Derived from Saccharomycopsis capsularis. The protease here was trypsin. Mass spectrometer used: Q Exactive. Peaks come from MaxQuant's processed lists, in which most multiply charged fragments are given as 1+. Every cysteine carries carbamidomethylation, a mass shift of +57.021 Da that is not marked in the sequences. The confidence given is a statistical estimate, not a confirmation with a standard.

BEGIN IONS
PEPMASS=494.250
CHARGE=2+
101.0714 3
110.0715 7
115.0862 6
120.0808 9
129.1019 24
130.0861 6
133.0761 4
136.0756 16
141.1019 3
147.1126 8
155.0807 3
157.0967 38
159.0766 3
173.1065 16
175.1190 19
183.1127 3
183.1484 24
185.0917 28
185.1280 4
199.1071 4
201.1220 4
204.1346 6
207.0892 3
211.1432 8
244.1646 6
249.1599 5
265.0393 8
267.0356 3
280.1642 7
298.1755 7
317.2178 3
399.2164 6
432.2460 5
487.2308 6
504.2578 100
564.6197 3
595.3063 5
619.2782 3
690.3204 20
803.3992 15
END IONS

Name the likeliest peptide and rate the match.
{"SPIADPTMR": "firm"}

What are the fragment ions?
157.0967 [a2] | 175.1190 [y1] | 183.1484 [int(PI-28)] | 185.0917 [b2] | 185.1280 [int(IA)] | 199.1071 [int(PT)] | 211.1432 [int(PI)] | 280.1642 [b3-18] | 298.1755 [b3] | 487.2308 [y4-17] | 504.2578 [y4] | 595.3063 [int(PIADPT)] | 619.2782 [y5] | 690.3204 [y6] | 803.3992 [y7]

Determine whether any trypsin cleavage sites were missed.
Count: 0.